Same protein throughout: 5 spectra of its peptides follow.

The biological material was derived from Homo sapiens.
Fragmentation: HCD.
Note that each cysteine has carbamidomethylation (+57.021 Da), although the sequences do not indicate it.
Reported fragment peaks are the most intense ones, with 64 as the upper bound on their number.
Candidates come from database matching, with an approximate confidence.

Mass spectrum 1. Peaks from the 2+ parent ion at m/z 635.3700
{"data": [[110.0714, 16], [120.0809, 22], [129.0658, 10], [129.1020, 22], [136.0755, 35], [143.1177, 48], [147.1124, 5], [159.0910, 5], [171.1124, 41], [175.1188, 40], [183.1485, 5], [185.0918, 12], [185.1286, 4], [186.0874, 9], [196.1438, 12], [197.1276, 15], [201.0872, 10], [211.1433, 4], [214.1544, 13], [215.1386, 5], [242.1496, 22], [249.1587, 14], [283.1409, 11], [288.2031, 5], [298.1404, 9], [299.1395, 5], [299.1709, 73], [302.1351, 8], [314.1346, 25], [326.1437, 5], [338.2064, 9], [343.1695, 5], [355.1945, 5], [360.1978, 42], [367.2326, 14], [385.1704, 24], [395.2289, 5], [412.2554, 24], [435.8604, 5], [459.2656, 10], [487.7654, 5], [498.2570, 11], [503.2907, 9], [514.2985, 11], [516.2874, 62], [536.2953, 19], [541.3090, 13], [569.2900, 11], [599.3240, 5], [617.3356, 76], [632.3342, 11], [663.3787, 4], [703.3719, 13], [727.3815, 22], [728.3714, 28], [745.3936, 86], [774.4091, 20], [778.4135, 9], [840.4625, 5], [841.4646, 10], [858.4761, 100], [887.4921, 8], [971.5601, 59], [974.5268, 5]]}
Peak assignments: 175.1188: y1; 360.1978: y3; 459.2656: y4; 516.2874: y5; 617.3356: y6; 745.3936: y7; 858.4761: y8; 971.5601: y9; 171.1124: b2; 299.1709: b3; 412.2554: b4; 343.1695: y3-NH3; 599.3240: y6-H2O; 727.3815: y7-H2O; 728.3714: y7-NH3; 840.4625: y8-H2O; 541.3090: y10-H2O(2+); 395.2289: b4-NH3; 143.1177: a2; 186.0874: internal GQ; 214.1544: internal LQ-CO; 242.1496: internal LQ
Top hit: GLQILQTGVGQR, 0.90

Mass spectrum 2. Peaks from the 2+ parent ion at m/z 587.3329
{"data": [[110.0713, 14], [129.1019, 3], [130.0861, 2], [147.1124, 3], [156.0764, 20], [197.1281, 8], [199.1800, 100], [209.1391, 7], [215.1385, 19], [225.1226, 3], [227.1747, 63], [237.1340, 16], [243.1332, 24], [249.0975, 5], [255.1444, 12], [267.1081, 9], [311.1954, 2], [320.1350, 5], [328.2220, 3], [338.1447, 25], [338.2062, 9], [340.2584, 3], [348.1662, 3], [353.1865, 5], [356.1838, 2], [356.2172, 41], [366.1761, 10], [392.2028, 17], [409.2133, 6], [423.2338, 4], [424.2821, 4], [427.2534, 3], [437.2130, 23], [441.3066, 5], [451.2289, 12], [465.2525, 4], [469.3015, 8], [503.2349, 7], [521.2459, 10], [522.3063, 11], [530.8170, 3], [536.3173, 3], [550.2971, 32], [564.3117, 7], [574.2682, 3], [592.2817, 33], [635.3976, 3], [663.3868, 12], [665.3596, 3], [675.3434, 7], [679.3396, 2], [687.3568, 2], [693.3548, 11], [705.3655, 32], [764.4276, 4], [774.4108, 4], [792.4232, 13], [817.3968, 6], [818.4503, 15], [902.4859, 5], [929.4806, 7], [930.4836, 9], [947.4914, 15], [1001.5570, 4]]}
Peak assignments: 156.0764: y1; 255.1444: y2; 392.2028: y3; 521.2459: y4; 592.2817: y5; 705.3655: y6; 353.1865: y6(2+); 818.4503: y7; 947.4914: y8; 227.1747: b2; 356.2172: b3; 469.3015: b4; 237.1340: y2-H2O; 503.2349: y4-H2O; 574.2682: y5-H2O; 687.3568: y6-H2O; 929.4806: y8-H2O; 338.2062: b3-H2O; 199.1800: a2; 328.2220: a3; 441.3066: a4; 215.1385: internal LE-CO; 225.1226: internal LE-H2O; 243.1332: internal LE; 249.0975: internal EH-H2O; 267.1081: internal EH; 320.1350: internal AEH-H2O; 338.1447: internal AEH; 348.1662: internal EHV-H2O; 366.1761: internal EHV; 427.2534: internal EILA; 437.2130: internal AEHV; 451.2289: internal LAEH; 110.0713: immonium H
Top hit: LLEILAEHVH, 0.99

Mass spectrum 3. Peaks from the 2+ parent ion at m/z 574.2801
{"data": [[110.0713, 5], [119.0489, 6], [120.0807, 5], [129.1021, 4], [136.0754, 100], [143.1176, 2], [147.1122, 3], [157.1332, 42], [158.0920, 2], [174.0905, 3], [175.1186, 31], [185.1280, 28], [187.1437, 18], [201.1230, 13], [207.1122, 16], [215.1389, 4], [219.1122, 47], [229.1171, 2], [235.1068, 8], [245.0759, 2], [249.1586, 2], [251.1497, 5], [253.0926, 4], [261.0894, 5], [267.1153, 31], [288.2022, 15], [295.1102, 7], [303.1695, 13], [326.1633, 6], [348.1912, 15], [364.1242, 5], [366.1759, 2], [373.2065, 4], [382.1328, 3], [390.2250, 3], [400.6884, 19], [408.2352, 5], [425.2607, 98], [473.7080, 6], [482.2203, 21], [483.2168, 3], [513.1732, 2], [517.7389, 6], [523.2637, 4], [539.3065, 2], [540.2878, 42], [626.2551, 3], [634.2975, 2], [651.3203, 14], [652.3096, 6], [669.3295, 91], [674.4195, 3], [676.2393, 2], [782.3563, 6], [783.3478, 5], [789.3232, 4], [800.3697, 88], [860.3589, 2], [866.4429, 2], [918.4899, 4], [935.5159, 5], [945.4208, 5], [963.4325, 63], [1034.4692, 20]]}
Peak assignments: 175.1186: y1; 288.2022: y2; 425.2607: y3; 540.2878: y4; 669.3295: y5; 800.3697: y6; 400.6884: y6(2+); 963.4325: y7; 482.2203: y7(2+); 1034.4692: y8; 517.7389: y8(2+); 185.1280: b2; 348.1912: b3; 860.3589: b7; 158.0920: y1-NH3; 408.2352: y3-NH3; 523.2637: y4-NH3; 651.3203: y5-H2O; 652.3096: y5-NH3; 326.1633: y5-H2O(2+); 782.3563: y6-H2O; 783.3478: y6-NH3; 945.4208: y7-H2O; 473.7080: y7-NH3(2+); 157.1332: a2; 207.1122: internal AY-CO; 235.1068: internal AY; 245.0759: internal ED; 251.1497: internal HL; 253.0926: internal DH; 261.0894: internal ME; 267.1153: internal YM-CO; 295.1102: internal YM; 364.1242: internal EDH-H2O; 366.1759: internal DHL; 382.1328: internal EDH; 513.1732: internal MEDH; 110.0713: immonium H; 136.0754: immonium Y
Top hit: LAYMEDHLR, 0.99

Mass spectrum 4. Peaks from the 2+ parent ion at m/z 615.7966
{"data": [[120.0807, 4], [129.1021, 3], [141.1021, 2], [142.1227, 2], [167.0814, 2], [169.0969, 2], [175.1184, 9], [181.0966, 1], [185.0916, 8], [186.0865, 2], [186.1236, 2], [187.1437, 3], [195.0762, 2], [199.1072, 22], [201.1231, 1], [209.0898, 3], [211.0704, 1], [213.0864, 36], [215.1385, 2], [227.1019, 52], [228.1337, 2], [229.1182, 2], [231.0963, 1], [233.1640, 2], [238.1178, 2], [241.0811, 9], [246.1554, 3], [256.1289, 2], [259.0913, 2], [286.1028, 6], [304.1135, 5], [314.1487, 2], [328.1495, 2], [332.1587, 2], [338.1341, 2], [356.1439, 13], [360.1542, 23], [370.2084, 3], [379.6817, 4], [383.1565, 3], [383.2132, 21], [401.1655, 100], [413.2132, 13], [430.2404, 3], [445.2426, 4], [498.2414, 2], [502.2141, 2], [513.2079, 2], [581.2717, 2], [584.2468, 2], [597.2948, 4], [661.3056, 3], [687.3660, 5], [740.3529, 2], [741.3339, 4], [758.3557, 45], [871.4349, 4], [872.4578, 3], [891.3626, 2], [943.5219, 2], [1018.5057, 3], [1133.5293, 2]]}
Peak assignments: 175.1184: y1; 246.1554: y2; 383.2132: y3; 498.2414: y4; 661.3056: y5; 758.3557: y6; 379.6817: y6(2+); 871.4349: y7; 1018.5057: y8; 1133.5293: y9; 213.0864: b2; 360.1542: b3; 741.3339: y6-NH3; 195.0762: b2-H2O; 185.0916: a2; 332.1587: a3; 513.2079: internal PYDH; 584.2468: internal PYDHA; 120.0807: immonium F
Top hit: PDFLPYDHAR, 0.99

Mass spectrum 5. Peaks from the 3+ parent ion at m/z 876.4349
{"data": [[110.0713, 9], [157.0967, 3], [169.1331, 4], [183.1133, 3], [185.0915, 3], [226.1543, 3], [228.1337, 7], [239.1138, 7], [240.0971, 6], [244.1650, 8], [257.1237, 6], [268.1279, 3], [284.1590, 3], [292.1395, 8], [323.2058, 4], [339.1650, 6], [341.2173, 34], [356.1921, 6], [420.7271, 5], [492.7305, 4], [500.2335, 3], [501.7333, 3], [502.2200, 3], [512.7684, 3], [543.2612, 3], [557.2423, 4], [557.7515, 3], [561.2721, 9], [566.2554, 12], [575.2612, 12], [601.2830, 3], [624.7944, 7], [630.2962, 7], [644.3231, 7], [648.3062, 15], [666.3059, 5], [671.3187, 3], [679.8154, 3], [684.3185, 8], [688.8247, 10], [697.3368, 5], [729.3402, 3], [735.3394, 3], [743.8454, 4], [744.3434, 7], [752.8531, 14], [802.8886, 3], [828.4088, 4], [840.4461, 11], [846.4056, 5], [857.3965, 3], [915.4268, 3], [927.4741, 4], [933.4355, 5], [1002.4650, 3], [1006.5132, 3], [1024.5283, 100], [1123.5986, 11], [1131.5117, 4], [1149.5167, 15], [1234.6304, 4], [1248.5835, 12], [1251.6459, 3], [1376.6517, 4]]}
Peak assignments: 244.1650: y2; 341.2173: y3; 644.3231: y6; 840.4461: y8; 420.7271: y8(2+); 927.4741: y9; 1024.5283: y10; 512.7684: y10(2+); 1123.5986: y11; 1251.6459: y12; 292.1395: b3; 561.2721: b6; 648.3062: b7; 846.4056: b9; 933.4355: b10; 1149.5167: b12; 575.2612: b12(2+); 1248.5835: b13; 624.7944: b13(2+); 1376.6517: b14; 688.8247: b14(2+); 752.8531: b15(2+); 226.1543: y2-H2O; 323.2058: y3-H2O; 1006.5132: y10-H2O; 1234.6304: y12-NH3; 543.2612: b6-H2O; 630.2962: b7-H2O; 915.4268: b10-H2O; 1002.4650: b11-H2O; 501.7333: b11-H2O(2+); 1131.5117: b12-H2O; 566.2554: b12-H2O(2+); 679.8154: b14-H2O(2+); 743.8454: b15-H2O(2+); 744.3434: b15-NH3(2+); 157.0967: internal SP-CO; 185.0915: internal SP; 228.1337: internal VQ; 257.1237: internal QQ; 284.1590: internal VPS; 356.1921: internal VQQ; 500.2335: internal PVSSE; 601.2830: internal PTSSEV; 110.0713: immonium H
Top hit: PGHPTASPTSSEVQQVPSPVSSEPPK, 0.99

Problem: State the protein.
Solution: Receptor-type tyrosine-protein phosphatase-like N (PTPRN, Q16849).

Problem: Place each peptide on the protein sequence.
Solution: PGHPTASPTSSEVQQVPSPVSSEPPK (409-434), LLEILAEHVH (489-498), GLQILQTGVGQR (546-557), LAYMEDHLR (696-704), PDFLPYDHAR (741-750).

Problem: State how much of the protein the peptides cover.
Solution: 7%, that is 67 of 979 residues.